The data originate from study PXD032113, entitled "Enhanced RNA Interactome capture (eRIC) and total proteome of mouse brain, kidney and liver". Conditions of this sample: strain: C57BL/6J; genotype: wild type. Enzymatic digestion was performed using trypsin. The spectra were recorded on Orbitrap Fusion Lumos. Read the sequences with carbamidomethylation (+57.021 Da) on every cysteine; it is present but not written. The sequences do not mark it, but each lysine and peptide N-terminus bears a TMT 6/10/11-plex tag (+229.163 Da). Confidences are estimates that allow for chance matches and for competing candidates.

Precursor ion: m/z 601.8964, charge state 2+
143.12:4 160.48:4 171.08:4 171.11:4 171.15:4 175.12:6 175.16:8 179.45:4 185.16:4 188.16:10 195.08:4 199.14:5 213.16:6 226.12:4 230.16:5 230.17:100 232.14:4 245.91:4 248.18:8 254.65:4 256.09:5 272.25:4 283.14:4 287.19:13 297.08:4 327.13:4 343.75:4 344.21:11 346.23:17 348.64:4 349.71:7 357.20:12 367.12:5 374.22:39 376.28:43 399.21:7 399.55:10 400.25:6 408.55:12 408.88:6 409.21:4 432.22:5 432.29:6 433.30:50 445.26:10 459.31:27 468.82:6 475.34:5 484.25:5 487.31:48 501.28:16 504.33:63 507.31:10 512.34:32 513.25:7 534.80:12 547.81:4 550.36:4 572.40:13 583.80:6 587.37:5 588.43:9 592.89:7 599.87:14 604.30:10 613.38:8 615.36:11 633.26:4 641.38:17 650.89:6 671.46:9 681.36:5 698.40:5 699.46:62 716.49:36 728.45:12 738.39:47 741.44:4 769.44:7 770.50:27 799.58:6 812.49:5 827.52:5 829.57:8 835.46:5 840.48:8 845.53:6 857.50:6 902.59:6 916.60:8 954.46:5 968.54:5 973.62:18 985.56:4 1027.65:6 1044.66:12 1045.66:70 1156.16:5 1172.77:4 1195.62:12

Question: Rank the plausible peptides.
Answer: GSILVAGK
Reliability: 98%

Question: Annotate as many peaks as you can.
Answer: whole tag (230.17), b1 (287.19), a2 (346.23), b2 (374.22), y1 (376.28), y2 (433.30), a3 (459.31), b3 (487.31), y3 (504.33), parent-H2O^2 (592.89), a5 (671.46), b5 (699.46), y5 (716.49), b6 (770.50), b7 (827.52), y6 (829.57), y7 (916.60)